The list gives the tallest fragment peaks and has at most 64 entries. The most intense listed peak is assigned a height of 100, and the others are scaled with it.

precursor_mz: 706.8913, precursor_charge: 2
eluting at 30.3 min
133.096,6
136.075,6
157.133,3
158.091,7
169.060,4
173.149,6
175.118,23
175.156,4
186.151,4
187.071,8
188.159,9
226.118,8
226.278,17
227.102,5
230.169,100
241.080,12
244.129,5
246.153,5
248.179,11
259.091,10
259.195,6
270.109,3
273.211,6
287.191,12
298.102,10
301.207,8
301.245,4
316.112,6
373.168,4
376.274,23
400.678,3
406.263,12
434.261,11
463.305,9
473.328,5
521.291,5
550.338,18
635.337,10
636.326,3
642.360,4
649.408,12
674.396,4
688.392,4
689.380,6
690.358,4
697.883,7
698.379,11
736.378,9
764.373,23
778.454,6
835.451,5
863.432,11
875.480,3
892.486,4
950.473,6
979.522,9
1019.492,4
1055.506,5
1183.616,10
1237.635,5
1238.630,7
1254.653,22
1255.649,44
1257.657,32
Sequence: [TMT6plex]-GFSNEVSSK[TMT6plex] (99%)
Modified residues: a TMT 6/10/11-plex tag on the N-terminus and a TMT 6/10/11-plex tag on K9
Elemental formula: C56[13C]8H103N13[15N]2O20
Precursor mass error: -2.3 ppm
Intensity explained: 47%
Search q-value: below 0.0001
Peak assignments:
133.096,6 <none>
136.075,6 <none>
157.133,3 <none>
158.091,7 <none>
169.060,4 <none>
173.149,6 <none>
175.118,23 <none>
175.156,4 <none>
186.151,4 <none>
187.071,8 <none>
188.159,9 <none>
226.118,8 <none>
226.278,17 <none>
227.102,5 <none>
230.169,100 <cleaved tag>
241.080,12 <none>
244.129,5 <none>
246.153,5 <none>
248.179,11 <none>
259.091,10 <none>
259.195,6 <a1>
270.109,3 <none>
273.211,6 <none>
287.191,12 <b1>
298.102,10 <none>
301.207,8 <none>
301.245,4 <none>
316.112,6 <none>
373.168,4 <none>
376.274,23 <y1>
400.678,3 <none>
406.263,12 <a2>
434.261,11 <b2>
463.305,9 <y2>
473.328,5 <none>
521.291,5 <b3>
550.338,18 <y3>
635.337,10 <b4>
636.326,3 <none>
642.360,4 <none>
649.408,12 <y4>
674.396,4 <none>
688.392,4 <none>
689.380,6 <none>
690.358,4 <none>
697.883,7 <precursor-H2O++>
698.379,11 <precursor-NH3++>
736.378,9 <a5>
764.373,23 <b5>
778.454,6 <y5>
835.451,5 <a6>
863.432,11 <b6>
875.480,3 <y6-NH3>
892.486,4 <y6>
950.473,6 <b7>
979.522,9 <y7>
1019.492,4 <b8-H2O>
1055.506,5 <none>
1183.616,10 <none>
1237.635,5 <none>
1238.630,7 <none>
1254.653,22 <none>
1255.649,44 <none>
1257.657,32 <none>

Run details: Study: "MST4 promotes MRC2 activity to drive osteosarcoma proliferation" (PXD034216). The specimen is from Homo sapiens. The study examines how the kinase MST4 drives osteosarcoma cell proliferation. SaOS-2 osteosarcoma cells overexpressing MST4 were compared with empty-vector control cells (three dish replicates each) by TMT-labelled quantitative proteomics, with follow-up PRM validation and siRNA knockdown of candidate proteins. The sample was digested using trypsin. The peptide ions were fragmented by HCD; the mass spectrometer was Orbitrap Fusion.